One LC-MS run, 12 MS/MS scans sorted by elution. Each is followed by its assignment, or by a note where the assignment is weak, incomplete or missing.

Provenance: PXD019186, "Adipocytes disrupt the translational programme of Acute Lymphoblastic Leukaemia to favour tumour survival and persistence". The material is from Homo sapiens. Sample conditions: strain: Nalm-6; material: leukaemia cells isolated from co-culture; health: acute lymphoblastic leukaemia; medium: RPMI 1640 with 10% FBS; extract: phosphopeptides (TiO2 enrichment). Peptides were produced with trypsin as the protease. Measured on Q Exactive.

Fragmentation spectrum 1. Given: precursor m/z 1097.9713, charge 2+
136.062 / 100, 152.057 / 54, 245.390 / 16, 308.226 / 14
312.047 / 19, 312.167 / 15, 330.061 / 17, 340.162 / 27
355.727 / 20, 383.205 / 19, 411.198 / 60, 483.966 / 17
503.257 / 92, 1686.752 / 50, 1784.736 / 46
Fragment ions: 503.257 = y5; 1784.736 = y20; 340.162 = b5; 411.198 = b6; 1686.752 = y20-98; 312.167 = a5; 383.205 = a6
Suggested sequence: GGPGAAPGGASPASSSSAASS[Phospho]PSSGR, very weak, 35%; else GGPGAAPGGAS[Phospho]PASSSSAASSPSSGR, very weak, 5%
The peaks do not settle the modification site.

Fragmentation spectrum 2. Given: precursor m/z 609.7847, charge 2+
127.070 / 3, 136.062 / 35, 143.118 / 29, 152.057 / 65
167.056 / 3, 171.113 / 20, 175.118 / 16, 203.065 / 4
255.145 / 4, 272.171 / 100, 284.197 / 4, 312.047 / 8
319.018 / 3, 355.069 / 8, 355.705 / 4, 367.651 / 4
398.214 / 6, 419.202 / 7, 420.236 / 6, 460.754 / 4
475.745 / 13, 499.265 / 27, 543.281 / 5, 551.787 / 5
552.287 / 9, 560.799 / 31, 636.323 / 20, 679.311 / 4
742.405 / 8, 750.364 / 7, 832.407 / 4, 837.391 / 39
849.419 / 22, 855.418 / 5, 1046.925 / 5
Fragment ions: 175.118 = y1; 272.171 = y2; 367.651 = y6^2; 171.113 = b2; 284.197 = b3; 255.145 = y2-17; 398.214 = y4-98; 499.265 = y5-98; 636.323 = y6-98; 750.364 = y7-98; 837.391 = y8-98; 419.202 = y8-98^2; 475.745 = y9-98^2; 849.419 = b9-98; 143.118 = a2; 560.799 = parent-98^2
Suggested sequence: GLLSNHTGS[Phospho]PR, very strong, 98%
Error: -0.5 ppm

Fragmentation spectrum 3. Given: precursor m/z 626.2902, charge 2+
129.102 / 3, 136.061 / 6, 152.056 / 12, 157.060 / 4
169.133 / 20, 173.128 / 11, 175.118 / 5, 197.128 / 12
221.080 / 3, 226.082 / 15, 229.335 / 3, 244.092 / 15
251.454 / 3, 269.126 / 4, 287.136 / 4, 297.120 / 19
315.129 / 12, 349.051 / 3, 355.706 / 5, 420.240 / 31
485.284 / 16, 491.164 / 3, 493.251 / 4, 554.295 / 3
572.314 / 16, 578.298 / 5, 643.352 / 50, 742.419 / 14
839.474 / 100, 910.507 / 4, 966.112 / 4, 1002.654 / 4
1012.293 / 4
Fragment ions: 175.118 = y1; 485.284 = y4; 572.314 = y5; 643.352 = y6; 554.295 = y5-18
Suggested sequence: TST[Phospho]APAASPNVR, weak, 45%; else TS[Phospho]TAPAASPNVR, very weak, 30%; else T[Phospho]STAPAASPNVR, very weak, 15%
The peaks do not settle the modification site.

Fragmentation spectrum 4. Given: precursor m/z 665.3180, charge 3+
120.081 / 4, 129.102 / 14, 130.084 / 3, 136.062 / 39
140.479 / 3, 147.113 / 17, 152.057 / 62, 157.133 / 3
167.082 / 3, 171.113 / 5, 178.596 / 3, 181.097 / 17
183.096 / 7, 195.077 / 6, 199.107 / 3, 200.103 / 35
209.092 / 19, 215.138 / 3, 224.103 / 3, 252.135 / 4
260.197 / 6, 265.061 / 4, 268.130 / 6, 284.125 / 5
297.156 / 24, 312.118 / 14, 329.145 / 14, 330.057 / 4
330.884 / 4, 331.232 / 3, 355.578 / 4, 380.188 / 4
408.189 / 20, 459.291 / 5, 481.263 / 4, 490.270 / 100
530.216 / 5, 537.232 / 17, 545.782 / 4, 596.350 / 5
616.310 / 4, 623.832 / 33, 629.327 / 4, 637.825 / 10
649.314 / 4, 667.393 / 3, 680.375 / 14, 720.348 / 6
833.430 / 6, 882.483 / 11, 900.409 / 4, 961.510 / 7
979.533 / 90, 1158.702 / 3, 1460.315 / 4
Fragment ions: 147.113 = y1; 260.197 = y2; 331.232 = y3; 459.291 = y4; 596.350 = y5; 667.393 = y6; 882.483 = y9; 979.533 = y10; 490.270 = y10^2; 209.092 = b2; 408.189 = b4; 537.232 = b5; 129.102 = y1-18; 130.084 = y1-17; 961.510 = y10-18; 481.263 = y10-18^2; 623.832 = y13-98^2; 680.375 = y14-98^2; 720.348 = y14-18^2; 181.097 = a2; 252.135 = a3; 171.113 = int(PT-28); 199.107 = int(PT); 200.103 = int(AQ); 265.061 = int(S[Phospho]P); 297.156 = int(PAQ); 329.145 = int(AQE)
Suggested sequence: [Gln->pyro-Glu]-QPAQELS[Phospho]PTPGGTAHQALK, strong, 90%; else [Gln->pyro-Glu]-QPAQELSPT[Phospho]PGGTAHQALK, very weak, 5%
The peaks do not settle the modification site.
Error: +0.8 ppm
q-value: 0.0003

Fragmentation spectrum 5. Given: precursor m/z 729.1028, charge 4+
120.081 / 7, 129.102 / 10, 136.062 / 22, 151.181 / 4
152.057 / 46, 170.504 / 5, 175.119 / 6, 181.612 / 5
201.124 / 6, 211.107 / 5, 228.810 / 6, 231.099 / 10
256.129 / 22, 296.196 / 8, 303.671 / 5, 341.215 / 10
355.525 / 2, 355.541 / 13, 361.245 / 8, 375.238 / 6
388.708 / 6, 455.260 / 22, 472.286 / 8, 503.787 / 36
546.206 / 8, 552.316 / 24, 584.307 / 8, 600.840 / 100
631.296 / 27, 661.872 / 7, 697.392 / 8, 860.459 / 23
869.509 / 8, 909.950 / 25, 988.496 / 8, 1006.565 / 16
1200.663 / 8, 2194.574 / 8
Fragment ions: 175.119 = y1; 375.238 = y3; 455.260 = y8^2; 1006.565 = y9; 503.787 = y9^2; 552.316 = y10^2; 1200.663 = y11; 600.840 = y11^2; 584.307 = b6-98; 697.392 = b7-98; 201.124 = int(SL); 231.099 = int(TE)
Suggested sequence: S[Phospho]KGSLEITESQSADAEPPPPPKPDLSR, weak, 50%; else SKGS[Phospho]LEITESQSADAEPPPPPKPDLSR, very weak, 35%
The peaks do not settle the modification site.

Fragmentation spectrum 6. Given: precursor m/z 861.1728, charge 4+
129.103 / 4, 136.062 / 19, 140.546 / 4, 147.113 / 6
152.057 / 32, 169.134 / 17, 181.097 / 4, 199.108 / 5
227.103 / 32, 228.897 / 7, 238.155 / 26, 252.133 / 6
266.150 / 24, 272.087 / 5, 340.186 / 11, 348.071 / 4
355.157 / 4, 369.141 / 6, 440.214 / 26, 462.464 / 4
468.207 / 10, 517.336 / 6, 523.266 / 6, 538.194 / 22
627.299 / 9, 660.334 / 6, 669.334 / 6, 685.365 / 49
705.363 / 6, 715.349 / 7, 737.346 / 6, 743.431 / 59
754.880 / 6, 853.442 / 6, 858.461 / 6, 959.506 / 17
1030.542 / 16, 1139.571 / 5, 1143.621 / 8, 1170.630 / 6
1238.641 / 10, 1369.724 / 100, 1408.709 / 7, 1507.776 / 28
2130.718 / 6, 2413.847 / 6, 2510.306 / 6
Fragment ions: 147.113 = y1; 517.336 = y4; 743.431 = y6; 858.461 = y7; 959.506 = y8; 1030.542 = y9; 1143.621 = y10; 1369.724 = y12; 685.365 = y12^2; 2510.306 = y25; 129.103 = y1-18; 272.087 = b3-98; 369.141 = b4-98; 468.207 = b5-98; 737.346 = b8-98; 181.097 = int(PT-18); 199.108 = int(PT); 227.103 = int(PE); 340.186 = int(PEL); 627.299 = int(PELATD)
Suggested sequence: SDS[Phospho]PVPTAPTSGGPKPSTASAVPELATDPELEKK, moderate, 65%; else S[Phospho]DSPVPTAPTSGGPKPSTASAVPELATDPELEKK, very weak, 10%
The peaks do not settle the modification site.

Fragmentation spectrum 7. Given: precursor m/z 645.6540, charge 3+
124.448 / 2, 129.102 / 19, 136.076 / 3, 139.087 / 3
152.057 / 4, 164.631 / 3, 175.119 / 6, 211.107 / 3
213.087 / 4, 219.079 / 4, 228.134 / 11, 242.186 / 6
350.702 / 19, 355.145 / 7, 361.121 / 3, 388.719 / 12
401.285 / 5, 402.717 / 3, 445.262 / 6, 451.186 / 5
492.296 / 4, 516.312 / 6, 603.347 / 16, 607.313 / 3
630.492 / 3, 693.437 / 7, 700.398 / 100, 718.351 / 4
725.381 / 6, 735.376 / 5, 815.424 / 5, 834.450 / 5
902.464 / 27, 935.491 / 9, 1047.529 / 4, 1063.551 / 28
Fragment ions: 175.119 = y1; 401.285 = y3; 516.312 = y4; 603.347 = y5; 700.398 = y6; 350.702 = y6^2; 815.424 = y7; 902.464 = y8; 242.186 = b2; 725.381 = b7-98; 213.087 = int(DP)
Suggested sequence: IKTEPSS[Phospho]PLSDPSDIIR, moderate, 70%; else IKTEPS[Phospho]SPLSDPSDIIR, very weak, 20%; else IKT[Phospho]EPSSPLSDPSDIIR, very weak, 10%
The peaks do not settle the modification site.

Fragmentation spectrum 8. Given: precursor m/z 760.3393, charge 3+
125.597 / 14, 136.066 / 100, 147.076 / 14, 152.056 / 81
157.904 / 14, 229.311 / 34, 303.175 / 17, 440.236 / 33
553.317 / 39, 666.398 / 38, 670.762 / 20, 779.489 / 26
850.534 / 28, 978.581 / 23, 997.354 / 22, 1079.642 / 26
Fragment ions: 303.175 = y2; 440.236 = y3; 553.317 = y4; 666.398 = y5; 779.489 = y6; 850.534 = y7; 978.581 = y8; 1079.642 = y9; 147.076 = a2
Suggested sequence: SSS[Phospho]SGSDDYAYTQALLLHQR, very weak, 20%; else SSSS[Phospho]GSDDYAYTQALLLHQR, very weak, 20%; else SS[Phospho]SSGSDDYAYTQALLLHQR, very weak, 20%; else SSSSGS[Phospho]DDYAYTQALLLHQR, very weak, 15%
The peaks do not settle the modification site.

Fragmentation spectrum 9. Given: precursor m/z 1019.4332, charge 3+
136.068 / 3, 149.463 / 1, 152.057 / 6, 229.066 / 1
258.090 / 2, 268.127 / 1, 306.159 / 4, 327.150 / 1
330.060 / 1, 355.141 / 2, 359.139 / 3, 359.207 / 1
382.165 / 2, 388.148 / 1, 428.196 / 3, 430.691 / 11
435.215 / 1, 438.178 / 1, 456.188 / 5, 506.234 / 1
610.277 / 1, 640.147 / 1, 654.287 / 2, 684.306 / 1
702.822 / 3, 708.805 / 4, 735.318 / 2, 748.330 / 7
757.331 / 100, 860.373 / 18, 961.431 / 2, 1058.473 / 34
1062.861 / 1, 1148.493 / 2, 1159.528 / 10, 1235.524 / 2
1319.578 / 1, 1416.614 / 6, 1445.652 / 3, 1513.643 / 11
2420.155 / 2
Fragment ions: 306.159 = y2; 506.234 = y4; 382.165 = y6^2; 860.373 = y7; 430.691 = y7^2; 961.431 = y8; 1058.473 = y9; 1159.528 = y10; 1319.578 = y11; 1416.614 = y12; 708.805 = y12^2; 1513.643 = y13; 757.331 = y13^2; 435.215 = b4; 748.330 = y13-18^2; 1148.493 = b11-18; 1235.524 = b12-98; 1445.652 = b14-98; 258.090 = int(PC[Carbamidomethyl]); 355.141 = int(PPC[Carbamidomethyl]); 359.139 = int(PC[Carbamidomethyl]T); 388.148 = int(SGDQ); 456.188 = int(PPC[Carbamidomethyl]T); 654.287 = int(PPC[Carbamidomethyl]TPT)
Suggested sequence: YSLADQTSGDQS[Phospho]PLPPC[Carbamidomethyl]TPTPPC[Carbamidomethyl]AEMR, weak, 45%; else YSLADQTS[Phospho]GDQSPLPPC[Carbamidomethyl]TPTPPC[Carbamidomethyl]AEMR, very weak, 20%; else YSLADQT[Phospho]SGDQSPLPPC[Carbamidomethyl]TPTPPC[Carbamidomethyl]AEMR, very weak, 15%; else YS[Phospho]LADQTSGDQSPLPPC[Carbamidomethyl]TPTPPC[Carbamidomethyl]AEMR, very weak, 5%
The peaks do not settle the modification site.

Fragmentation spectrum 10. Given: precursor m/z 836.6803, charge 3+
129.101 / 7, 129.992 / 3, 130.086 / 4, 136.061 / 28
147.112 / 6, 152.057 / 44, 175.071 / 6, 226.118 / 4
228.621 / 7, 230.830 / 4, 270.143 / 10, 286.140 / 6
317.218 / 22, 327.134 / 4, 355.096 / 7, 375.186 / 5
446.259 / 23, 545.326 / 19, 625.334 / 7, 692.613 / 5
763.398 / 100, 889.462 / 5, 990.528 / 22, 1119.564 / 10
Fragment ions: 147.112 = y1; 317.218 = y3; 446.259 = y4; 545.326 = y5; 763.398 = y7; 990.528 = y9; 1119.564 = y10; 175.071 = b2; 375.186 = b4; 129.101 = y1-18; 130.086 = y1-17; 270.143 = b3-18; 286.140 = int(VEG)
Suggested sequence: SSLSNC[Carbamidomethyl]NSDS[Phospho]EQENISMVEGLK, weak, 40%; else SSLSNC[Carbamidomethyl]NS[Phospho]DSEQENISMVEGLK, weak, 40%; else SSLS[Phospho]NC[Carbamidomethyl]NSDSEQENISMVEGLK, very weak, 5%
The peaks do not settle the modification site.

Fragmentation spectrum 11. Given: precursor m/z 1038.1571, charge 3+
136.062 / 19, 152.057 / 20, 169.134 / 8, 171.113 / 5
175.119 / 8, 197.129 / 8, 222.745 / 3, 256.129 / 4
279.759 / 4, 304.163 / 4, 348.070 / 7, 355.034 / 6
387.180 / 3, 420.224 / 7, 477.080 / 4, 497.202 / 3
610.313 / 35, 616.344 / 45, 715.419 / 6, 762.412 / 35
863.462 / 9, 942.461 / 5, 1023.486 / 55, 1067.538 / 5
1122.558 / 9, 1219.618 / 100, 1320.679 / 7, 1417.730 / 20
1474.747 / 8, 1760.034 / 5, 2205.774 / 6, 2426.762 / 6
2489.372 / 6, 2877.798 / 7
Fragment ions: 175.119 = y1; 304.163 = y2; 762.412 = y6; 863.462 = y7; 1023.486 = y8; 1122.558 = y9; 1219.618 = y10; 610.313 = y10^2; 1320.679 = y11; 1417.730 = y12; 1474.747 = y13; 169.134 = int(PV-28); 197.129 = int(PV); 256.129 = int(GPT)
Suggested sequence: VSGTLDT[Phospho]PEKTVDSQGPTPVC[Carbamidomethyl]TPTFLER, weak, 45%; else VS[Phospho]GTLDTPEKTVDSQGPTPVC[Carbamidomethyl]TPTFLER, very weak, 15%; else VSGTLDTPEKTVDS[Phospho]QGPTPVC[Carbamidomethyl]TPTFLER, very weak, 15%; else VSGT[Phospho]LDTPEKTVDSQGPTPVC[Carbamidomethyl]TPTFLER, very weak, 10%
The peaks do not settle the modification site.

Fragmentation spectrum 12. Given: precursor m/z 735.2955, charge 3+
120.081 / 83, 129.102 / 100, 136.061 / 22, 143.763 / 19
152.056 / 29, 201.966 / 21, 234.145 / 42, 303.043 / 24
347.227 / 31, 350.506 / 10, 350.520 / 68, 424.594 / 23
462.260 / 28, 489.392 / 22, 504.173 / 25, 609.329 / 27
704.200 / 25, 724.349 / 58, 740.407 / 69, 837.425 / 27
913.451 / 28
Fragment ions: 234.145 = y2; 347.227 = y3; 462.260 = y4; 609.329 = y5; 724.349 = y6; 837.425 = y7; 129.102 = y1-18; 120.081 = F immonium
Suggested sequence: KS[Phospho]PVFS[Phospho]DEDSDLDFDISK, very weak, 35%; else KS[Phospho]PVFSDEDS[Phospho]DLDFDISK, very weak, 35%; else KSPVFS[Phospho]DEDS[Phospho]DLDFDISK, very weak, 20%
The peaks do not settle the modification site.